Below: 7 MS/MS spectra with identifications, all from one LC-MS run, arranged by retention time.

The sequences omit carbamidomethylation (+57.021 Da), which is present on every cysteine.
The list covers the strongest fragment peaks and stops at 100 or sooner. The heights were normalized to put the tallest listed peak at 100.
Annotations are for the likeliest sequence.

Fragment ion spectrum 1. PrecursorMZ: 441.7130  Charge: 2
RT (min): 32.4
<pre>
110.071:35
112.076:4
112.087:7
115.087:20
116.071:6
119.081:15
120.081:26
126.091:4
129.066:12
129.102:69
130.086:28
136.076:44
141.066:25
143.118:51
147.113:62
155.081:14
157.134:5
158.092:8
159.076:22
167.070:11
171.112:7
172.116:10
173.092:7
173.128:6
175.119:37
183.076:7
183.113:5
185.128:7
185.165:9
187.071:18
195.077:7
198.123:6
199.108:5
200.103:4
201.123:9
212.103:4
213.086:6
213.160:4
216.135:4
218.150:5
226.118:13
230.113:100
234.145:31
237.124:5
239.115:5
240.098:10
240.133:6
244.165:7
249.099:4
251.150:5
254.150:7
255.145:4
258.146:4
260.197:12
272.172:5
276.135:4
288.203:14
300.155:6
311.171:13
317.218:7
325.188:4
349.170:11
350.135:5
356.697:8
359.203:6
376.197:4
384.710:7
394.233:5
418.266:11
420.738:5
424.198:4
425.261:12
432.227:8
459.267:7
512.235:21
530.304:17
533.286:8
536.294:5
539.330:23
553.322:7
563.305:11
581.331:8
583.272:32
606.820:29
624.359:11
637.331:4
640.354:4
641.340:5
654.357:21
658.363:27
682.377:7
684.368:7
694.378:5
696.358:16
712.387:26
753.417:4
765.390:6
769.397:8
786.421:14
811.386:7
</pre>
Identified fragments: 129.102: y1-18; 130.086: y1-17; 136.076: Imm-Y; 147.113: y1; 159.076: a2; 187.071: b2; 216.135: y2-18; 234.145: y2; 300.155: b3; 349.170: y3; 350.135: internal-AYD; 512.235: y4; 583.272: y5; 696.358: y6; 811.386: y7
Interpretation: ADLAYDSK, probability 0.99
Observed mass: 881.411 Da

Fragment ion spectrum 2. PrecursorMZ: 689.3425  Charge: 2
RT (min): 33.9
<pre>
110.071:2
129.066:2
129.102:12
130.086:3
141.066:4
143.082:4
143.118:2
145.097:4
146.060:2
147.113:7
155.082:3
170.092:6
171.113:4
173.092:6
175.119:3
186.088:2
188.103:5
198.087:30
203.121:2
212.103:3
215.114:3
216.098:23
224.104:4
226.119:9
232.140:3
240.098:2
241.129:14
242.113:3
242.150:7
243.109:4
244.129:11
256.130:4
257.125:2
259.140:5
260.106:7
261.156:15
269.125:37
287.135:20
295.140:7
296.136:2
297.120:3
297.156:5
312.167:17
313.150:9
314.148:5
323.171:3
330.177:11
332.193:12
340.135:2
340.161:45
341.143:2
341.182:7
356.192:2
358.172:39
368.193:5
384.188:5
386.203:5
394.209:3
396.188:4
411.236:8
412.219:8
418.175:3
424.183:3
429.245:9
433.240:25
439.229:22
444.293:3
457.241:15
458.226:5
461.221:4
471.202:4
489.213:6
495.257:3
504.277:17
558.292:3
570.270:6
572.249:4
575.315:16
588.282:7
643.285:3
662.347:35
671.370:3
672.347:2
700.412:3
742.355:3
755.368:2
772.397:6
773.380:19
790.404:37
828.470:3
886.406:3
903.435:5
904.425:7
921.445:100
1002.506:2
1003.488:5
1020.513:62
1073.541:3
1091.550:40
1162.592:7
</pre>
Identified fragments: 129.102: y1-18; 130.086: y1-17; 143.082: internal-AA; 143.118: internal-AV-28; 145.097: internal-TA-28; 147.113: y1; 155.082: internal-TA-18; 171.113: internal-AV; 173.092: internal-TA; 186.088: internal-AN; 188.103: a3; 198.087: b3-18; 216.098: b3; 242.150: internal-AAV; 244.129: y2-17; 259.140: a4; 260.106: internal-MQ; 261.156: y2; 269.125: b4-18; 287.135: b4; 330.177: a5; 332.193: y3; 340.161: b5-18; 358.172: b5; 418.175: internal-MQSA; 429.245: a6; 433.240: y4; 439.229: b6-18; 457.241: b6; 504.277: y5; 558.292: y6-17; 570.270: b7-18; 575.315: y6; 588.282: b7; 662.347: y7; 772.397: y8-18; 773.380: y8-17; 790.404: y8; 903.435: y9-18; 904.425: y9-17; 921.445: y9; 1002.506: y10-18; 1003.488: y10-17; 1020.513: y10; 1073.541: y11-18; 1091.550: y11; 1162.592: y12
Interpretation: GGTAAVMQSAATANK, probability 0.99
Observed mass: 1376.670 Da

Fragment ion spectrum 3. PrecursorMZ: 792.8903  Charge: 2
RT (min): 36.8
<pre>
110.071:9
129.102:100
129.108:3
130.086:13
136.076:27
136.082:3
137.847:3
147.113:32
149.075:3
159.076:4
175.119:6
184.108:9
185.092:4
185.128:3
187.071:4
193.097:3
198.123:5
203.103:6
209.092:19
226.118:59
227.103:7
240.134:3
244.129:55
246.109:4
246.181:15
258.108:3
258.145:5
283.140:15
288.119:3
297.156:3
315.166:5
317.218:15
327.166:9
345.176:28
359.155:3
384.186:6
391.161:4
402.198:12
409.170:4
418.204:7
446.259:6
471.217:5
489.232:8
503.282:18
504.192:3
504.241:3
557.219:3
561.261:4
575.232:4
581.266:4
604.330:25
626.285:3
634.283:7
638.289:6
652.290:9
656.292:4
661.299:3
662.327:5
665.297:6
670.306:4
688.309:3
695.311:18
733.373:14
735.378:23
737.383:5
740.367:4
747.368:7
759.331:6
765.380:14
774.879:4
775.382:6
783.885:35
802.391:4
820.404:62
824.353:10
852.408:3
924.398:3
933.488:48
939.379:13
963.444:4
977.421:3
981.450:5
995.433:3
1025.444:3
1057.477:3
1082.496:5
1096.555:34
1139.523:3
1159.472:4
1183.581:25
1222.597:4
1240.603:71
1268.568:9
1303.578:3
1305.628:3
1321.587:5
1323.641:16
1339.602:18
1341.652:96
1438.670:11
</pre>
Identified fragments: 129.102: y1-18; 130.086: y1-17; 136.076: Imm-Y; 147.113: y1; 159.076: internal-TG; 187.071: internal-GE; 226.118: b2-18; 227.103: b2-17; 244.129: b2; 246.109: internal-TGS; 246.181: y2; 258.108: internal-GEA; 288.119: internal-ETG; 317.218: y3; 327.166: b3-18; 345.176: b3; 359.155: internal-TGEA; 384.186: b4-18; 402.198: b4; 409.170: internal-TGSY; 446.259: y4; 471.217: b5-18; 489.232: b5; 503.282: y5; 561.261: b11-18^2; 604.330: y6; 634.283: b6-18; 652.290: b6; 661.299: b13-18^2; 662.327: y13-18^2; 670.306: b13^2; 733.373: y7; 735.378: y14^2; 737.383: a7; 747.368: b7-18; 765.380: b7; 783.885: p-18^2; 802.391: y8-18; 820.404: y8; 852.408: b8; 933.488: y9; 963.444: b9-18; 981.450: b9; 1082.496: b10; 1096.555: y10; 1139.523: b11; 1183.581: y11; 1222.597: y12-18; 1240.603: y12; 1268.568: b12; 1321.587: b13-18; 1323.641: y13-18; 1339.602: b13; 1341.652: y13; 1438.670: b14
Interpretation: DKTGSYLSETGEAVK, probability 0.99
Observed mass: 1583.766 Da
Looks chimeric with: LPGHHDQSGQSQGMGMGTTTGYDEGGYGGER, charge 4, m/z 792.58; its peaks: 175.119: y1; 418.204: y4; 581.266: y5; 638.289: y6; 695.311: y7; 824.353: y8; 939.379: y9; 1057.477: b10; 1159.472: y11

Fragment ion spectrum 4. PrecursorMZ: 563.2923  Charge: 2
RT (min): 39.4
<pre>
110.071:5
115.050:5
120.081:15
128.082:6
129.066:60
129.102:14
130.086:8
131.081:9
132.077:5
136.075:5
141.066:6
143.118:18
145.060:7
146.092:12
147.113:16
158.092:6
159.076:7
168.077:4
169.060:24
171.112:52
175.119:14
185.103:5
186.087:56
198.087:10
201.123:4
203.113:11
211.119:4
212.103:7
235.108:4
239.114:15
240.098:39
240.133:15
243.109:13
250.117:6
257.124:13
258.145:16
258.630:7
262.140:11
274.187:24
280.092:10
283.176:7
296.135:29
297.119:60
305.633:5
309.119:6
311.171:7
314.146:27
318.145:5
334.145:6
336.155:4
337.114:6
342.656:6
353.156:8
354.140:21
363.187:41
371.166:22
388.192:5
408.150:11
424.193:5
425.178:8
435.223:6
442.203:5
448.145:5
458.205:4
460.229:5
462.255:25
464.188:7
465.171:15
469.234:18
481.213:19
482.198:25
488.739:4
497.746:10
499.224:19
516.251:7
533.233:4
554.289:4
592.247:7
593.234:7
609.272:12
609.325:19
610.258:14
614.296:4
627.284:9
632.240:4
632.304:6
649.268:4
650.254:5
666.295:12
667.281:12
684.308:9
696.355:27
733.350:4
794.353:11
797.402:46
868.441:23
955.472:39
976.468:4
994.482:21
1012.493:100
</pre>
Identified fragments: 120.081: Imm-F; 129.102: y1-18; 130.086: y1-17; 143.118: a2; 147.113: y1; 171.112: b2; 240.133: b3-18; 258.145: b3; 262.140: y2; 311.171: b4-18; 318.145: internal-TSF-18; 336.155: internal-TSF; 363.187: y3; 435.223: internal-TSFV; 462.255: y4; 469.234: y9-18^2; 497.746: y10-18^2; 554.289: p-18^2; 609.325: y5; 696.355: y6; 797.402: y7; 868.441: y8; 955.472: y9; 994.482: y10-18; 1012.493: y10
Interpretation: IGSATSFVTDK, probability 0.99
Observed mass: 1124.570 Da

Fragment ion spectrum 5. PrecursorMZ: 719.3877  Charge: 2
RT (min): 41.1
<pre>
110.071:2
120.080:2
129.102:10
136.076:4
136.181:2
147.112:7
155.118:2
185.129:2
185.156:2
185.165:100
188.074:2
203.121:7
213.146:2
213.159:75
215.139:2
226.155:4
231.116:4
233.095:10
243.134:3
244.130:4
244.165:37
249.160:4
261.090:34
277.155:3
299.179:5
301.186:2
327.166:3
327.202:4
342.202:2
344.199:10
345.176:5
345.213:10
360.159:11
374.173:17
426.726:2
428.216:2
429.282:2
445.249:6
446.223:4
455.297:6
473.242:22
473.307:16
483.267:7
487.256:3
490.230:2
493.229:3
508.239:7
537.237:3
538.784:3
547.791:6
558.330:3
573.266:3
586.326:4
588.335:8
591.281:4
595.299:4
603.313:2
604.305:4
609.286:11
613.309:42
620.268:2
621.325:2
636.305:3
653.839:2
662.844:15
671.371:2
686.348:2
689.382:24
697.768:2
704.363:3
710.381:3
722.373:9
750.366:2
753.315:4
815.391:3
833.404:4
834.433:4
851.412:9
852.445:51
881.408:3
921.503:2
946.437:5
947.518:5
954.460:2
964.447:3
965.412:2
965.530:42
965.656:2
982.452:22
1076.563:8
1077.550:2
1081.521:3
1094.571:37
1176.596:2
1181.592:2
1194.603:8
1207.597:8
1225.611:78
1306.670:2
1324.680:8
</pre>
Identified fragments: 129.102: y1-18; 136.076: Imm-Y; 147.112: y1; 185.165: a2; 203.121: internal-VM-28; 213.159: b2; 215.139: internal-EL-28; 226.155: y2-18; 231.116: internal-VM; 233.095: internal-ME-28; 243.134: internal-EL; 244.130: internal-DK; 244.165: y2; 249.160: internal-LY-28; 261.090: internal-ME; 277.155: internal-LY; 327.166: internal-TDK-18; 327.202: y3-18; 344.199: b3; 345.176: internal-TDK; 345.213: y3; 360.159: internal-VME; 374.173: internal-MEL; 426.726: y7^2; 445.249: a4; 446.223: internal-TDKT; 455.297: y4-18; 473.242: b4; 473.307: y4; 483.267: y8^2; 493.229: internal-LYTD; 508.239: internal-YTDK; 537.237: internal-MELY; 538.784: y9-18^2; 547.791: y9^2; 558.330: a5; 586.326: b5; 588.335: y5; 604.305: y10-18^2; 613.309: y10^2; 653.839: y11-18^2; 662.844: y11^2; 671.371: y6-18; 689.382: y6; 710.381: p-18^2; 834.433: y7-18; 852.445: y7; 947.518: y8-18; 965.530: y8; 1076.563: y9-18; 1077.550: y9-17; 1094.571: y9; 1176.596: b10-18; 1194.603: b10; 1207.597: y10-18; 1225.611: y10; 1306.670: y11-18; 1324.680: y11
Interpretation: IVMELYTDKTPK, probability 0.99
Observed mass: 1436.761 Da

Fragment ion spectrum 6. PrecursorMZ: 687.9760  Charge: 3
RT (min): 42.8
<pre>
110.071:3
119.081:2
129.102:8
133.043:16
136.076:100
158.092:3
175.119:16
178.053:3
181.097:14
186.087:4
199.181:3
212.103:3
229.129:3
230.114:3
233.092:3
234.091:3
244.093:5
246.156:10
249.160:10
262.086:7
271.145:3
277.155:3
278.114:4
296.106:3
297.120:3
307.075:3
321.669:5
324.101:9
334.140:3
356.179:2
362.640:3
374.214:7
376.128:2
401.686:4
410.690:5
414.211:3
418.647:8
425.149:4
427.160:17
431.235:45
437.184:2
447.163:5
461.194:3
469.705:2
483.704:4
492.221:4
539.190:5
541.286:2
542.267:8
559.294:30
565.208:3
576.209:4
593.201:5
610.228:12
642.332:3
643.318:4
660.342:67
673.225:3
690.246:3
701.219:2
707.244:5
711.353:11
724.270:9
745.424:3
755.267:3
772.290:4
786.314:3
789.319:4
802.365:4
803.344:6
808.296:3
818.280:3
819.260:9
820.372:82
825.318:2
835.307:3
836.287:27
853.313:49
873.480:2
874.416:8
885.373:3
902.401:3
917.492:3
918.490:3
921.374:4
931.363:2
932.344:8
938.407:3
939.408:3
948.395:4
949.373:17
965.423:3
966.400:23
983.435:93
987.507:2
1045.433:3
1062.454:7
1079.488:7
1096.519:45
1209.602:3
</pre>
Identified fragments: 133.043: Imm-C(cam); 136.076: Imm-Y; 158.092: y1-17; 175.119: y1; 186.087: internal-NA; 212.103: internal-TQ-18; 229.129: y2-17; 230.114: internal-TQ; 234.091: internal-NM(+15.99)-28; 244.093: internal-NE; 246.156: y2; 249.160: internal-LY-28; 262.086: internal-NM(+15.99); 277.155: internal-LY; 278.114: b2; 296.106: internal-YC-28; 321.669: y6-18^2; 324.101: internal-YC; 374.214: y3; 376.128: internal-NM(+15.99)N; 401.686: y7-18^2; 410.690: y7^2; 414.211: y4-17; 425.149: b3; 431.235: y4; 437.184: internal-LYC; 447.163: internal-NM(+15.99)NA; 483.704: y8-17^2; 492.221: y8^2; 539.190: b4; 542.267: y5-17; 559.294: y5; 593.201: b5-17; 610.228: b5; 642.332: y6-18; 643.318: y6-17; 660.342: y6; 707.244: b6-17; 724.270: b6; 789.319: b7-64; 802.365: y7-18; 803.344: y7-17; 820.372: y7; 825.318: a7; 835.307: b7-18; 836.287: b7-17; 853.313: b7; 902.401: b8-64; 938.407: a8; 939.408: a8 iso1; 948.395: b8-18; 949.373: b8-17; 965.423: y8-18; 966.400: b8; 983.435: y8; 1062.454: b9-17; 1079.488: b9; 1096.519: y9; 1209.602: y10
Interpretation: YNM(+15.99)NANEILYCTQGQAR, probability 0.99
Observed mass: 2060.906 Da

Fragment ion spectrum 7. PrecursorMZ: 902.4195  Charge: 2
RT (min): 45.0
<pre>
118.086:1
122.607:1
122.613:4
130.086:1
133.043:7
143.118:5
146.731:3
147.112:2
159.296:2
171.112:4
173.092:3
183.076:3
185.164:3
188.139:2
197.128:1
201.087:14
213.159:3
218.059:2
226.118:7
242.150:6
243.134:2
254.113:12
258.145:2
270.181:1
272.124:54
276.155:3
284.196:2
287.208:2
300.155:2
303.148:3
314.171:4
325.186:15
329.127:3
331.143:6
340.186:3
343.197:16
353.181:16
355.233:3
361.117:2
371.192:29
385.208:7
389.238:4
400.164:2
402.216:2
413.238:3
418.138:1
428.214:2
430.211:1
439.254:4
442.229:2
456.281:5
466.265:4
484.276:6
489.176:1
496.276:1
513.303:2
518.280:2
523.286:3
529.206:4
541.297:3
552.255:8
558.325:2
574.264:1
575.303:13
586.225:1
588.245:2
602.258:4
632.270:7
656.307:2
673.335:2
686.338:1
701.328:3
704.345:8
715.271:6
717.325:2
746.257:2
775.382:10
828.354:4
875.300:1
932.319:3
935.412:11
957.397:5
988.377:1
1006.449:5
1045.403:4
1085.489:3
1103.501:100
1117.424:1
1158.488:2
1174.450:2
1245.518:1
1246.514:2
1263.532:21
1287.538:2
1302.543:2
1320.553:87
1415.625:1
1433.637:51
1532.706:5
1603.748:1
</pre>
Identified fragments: 130.086: y1-17; 133.043: Imm-C(cam); 143.118: internal-AV-28; 147.112: y1; 171.112: internal-AV; 173.092: a2; 183.076: b2-18; 185.164: internal-VL-28; 201.087: b2; 213.159: internal-VL; 218.059: internal-GC; 242.150: internal-AAV; 243.134: internal-EL; 254.113: b3-18; 258.145: y2-18; 270.181: internal-VLG; 272.124: b3; 276.155: y2; 284.196: internal-AVL; 300.155: internal-GEL; 329.127: internal-CPA; 331.143: internal-LGC; 343.197: a4; 353.181: b4-18; 355.233: internal-AAVL; 361.117: internal-CAE; 371.192: b4; 389.238: y3; 400.164: internal-PACA; 418.138: internal-CAEG; 430.211: internal-VLGC; 456.281: a5; 466.265: b5-18; 484.276: b5; 513.303: a6; 518.280: y4; 523.286: b6-18; 529.206: internal-PACAE; 541.297: b6; 552.255: y10^2; 575.303: y5; 586.225: internal-PACAEG; 632.270: y11^2; 673.335: a7; 686.338: y6-18; 701.328: b7; 704.345: y6; 717.325: y13^2; 775.382: y7; 935.412: y8; 1006.449: y9; 1085.489: y10-18; 1103.501: y10; 1245.518: y11-18; 1246.514: y11-17; 1263.532: y11; 1302.543: y12-18; 1320.553: y12; 1415.625: y13-18; 1433.637: y13; 1532.706: y14; 1603.748: y15
Interpretation: EAAVLGCPACAEGELEK, probability 0.99
Observed mass: 1802.824 Da

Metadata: Alkaline extraction (pH 12.5), acid precipitation (pH 4.5), resolubilization at pH 7.2, 3 kDa ultrafiltration; DTT/IAA, S-trap trypsin digestion; nanoLC C18 100-min gradient, Orbitrap Exploris 480 DDA. Experimental condition: organism: Brassica napus; material: rapeseed protein isolate; extract: alkaline extraction, acid precipitation, soluble at pH 7.2, ultrafiltration 3 kDa. Cleavage enzyme: trypsin. Instrument: Orbitrap Exploris 480, HCD.